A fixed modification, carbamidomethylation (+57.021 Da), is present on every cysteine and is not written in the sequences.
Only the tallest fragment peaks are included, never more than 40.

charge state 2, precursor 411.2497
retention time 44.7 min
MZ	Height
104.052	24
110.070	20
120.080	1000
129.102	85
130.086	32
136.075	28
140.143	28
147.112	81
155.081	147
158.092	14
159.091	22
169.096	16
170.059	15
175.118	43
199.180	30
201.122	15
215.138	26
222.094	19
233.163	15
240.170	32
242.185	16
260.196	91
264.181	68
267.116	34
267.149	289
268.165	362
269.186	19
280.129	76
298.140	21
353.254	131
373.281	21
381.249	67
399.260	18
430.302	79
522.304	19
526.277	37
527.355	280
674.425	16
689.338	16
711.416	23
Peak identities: 120.080: Imm-F, 129.102: y1-18, 130.086: y1-17, 147.112: y1, 155.081: int PG, 242.185: y2-18, 260.196: y2, 264.181: y5^2, 267.149: a2, 268.165: int PGL, 373.281: y3, 381.249: int PGLI, 430.302: y4, 527.355: y5, 674.425: y6
Candidates, best first:
  FFPGLIK 99%
Elemental formula: C43H64N8O8
Precursor mass error: +0.2 ppm
Backbone bonds with an ion: 6 of 6
Measured neutral mass: 820.485 Da
Residues the ladder does not order: none

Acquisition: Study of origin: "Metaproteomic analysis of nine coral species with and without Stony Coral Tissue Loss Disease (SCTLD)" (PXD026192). Conditions of this sample: organism: Dichocoenia stokesii; material: coral nubbin (tissue with skeleton). Cleavage enzyme: trypsin. MS/MS acquired on Orbitrap Fusion Lumos.